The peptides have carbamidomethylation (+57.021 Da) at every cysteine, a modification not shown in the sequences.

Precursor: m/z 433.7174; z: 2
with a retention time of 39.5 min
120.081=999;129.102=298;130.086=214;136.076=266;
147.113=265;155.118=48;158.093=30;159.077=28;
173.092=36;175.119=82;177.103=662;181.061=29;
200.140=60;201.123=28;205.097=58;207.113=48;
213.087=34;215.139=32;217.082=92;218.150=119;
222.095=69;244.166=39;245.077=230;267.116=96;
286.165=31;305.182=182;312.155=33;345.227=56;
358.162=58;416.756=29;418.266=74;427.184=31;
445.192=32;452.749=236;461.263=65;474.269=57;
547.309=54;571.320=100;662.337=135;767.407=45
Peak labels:
| m/z | ion |
|---|---|
| 120.081 | F immonium |
| 129.102 | y1-H2O |
| 130.086 | y1-NH3 |
| 147.113 | y1 |
| 159.077 | int SA |
| 177.103 | a2 |
| 200.140 | y2-H2O |
| 201.123 | y2-NH3 |
| 205.097 | b2 |
| 217.082 | int DE-CO |
| 218.150 | y2 |
| 245.077 | int DE |
| 305.182 | y3 |
| 358.162 | int DEL |
| 418.266 | y4 |
| 445.192 | int DELS |
| 547.309 | y5 |
| 662.337 | y6 |
Candidate sequences:
1) GFDELSAK - 99%
PTMs: none
Monoisotopic mass: 865.4181 Da
Mass error: +2.4 ppm
Intensity explained: 71%
Bonds covered: 6 of 7
Organism: Treponema denticola
Neutral mass: 865.420 Da
Residues whose order the peaks leave open: G1-F2

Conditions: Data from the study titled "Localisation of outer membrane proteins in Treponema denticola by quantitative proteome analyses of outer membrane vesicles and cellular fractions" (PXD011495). In terms of species, the sample is from Treponema denticola ATCC 35405. Digestion enzyme: trypsin. These are HCD spectra acquired on Q Exactive.